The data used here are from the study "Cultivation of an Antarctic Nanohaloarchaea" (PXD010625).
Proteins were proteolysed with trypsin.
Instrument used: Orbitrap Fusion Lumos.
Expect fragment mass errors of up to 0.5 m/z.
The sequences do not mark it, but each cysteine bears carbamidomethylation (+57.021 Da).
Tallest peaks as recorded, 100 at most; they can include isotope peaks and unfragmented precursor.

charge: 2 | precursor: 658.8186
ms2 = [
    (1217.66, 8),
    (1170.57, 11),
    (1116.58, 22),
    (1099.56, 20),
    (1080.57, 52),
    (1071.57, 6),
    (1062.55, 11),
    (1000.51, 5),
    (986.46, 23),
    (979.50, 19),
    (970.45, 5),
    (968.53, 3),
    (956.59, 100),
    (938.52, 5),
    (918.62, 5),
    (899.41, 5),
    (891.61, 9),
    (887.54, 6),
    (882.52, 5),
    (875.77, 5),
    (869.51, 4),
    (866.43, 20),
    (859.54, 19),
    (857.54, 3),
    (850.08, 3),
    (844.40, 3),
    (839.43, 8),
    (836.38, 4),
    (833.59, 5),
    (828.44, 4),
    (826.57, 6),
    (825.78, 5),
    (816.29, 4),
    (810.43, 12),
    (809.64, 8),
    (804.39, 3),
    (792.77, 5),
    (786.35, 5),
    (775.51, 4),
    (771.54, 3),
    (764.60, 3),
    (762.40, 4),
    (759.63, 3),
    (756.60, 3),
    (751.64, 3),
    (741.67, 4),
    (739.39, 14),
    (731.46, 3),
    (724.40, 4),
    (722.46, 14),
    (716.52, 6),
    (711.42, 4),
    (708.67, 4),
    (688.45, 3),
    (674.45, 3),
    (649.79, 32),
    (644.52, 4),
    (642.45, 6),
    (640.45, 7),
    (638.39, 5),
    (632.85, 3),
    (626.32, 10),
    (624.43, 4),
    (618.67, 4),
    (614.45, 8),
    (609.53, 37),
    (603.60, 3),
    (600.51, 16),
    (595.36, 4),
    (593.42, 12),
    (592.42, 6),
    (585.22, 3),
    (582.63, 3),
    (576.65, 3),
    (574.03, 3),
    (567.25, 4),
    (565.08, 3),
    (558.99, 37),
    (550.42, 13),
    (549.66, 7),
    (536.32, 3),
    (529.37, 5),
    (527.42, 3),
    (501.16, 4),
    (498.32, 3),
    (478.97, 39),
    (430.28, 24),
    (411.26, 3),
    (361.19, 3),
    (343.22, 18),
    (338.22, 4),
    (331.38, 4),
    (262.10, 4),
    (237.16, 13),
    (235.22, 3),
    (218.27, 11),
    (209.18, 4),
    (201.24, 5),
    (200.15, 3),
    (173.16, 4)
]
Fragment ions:
173.16  a2
218.27  y2
331.38  y3
343.22  b3-H2O
361.19  b3
430.28  a4 or y7 2+
478.97  y8 2+
558.99  y9 2+
593.42  y5
595.36  b5
600.51  y10-H2O 2+
609.53  y10 2+
649.79  p-H2O 2+
722.46  y6
724.40  b6
839.43  b7
859.54  y7
938.52  y8-H2O
956.59  y8
968.53  b8-H2O
986.46  b8
1071.57  a9
1099.56  b9
1116.58  y9
1170.57  b10
1217.66  y10
Best candidate: VTCPHEDFIAK
Estimated probability: 0.99
Could also be: none
Calculated monoisotopic mass: 1315.6231 Da
Precursor mass error: -0.3 ppm
Matched intensity: 53%
Cleavages seen: 10 of 10
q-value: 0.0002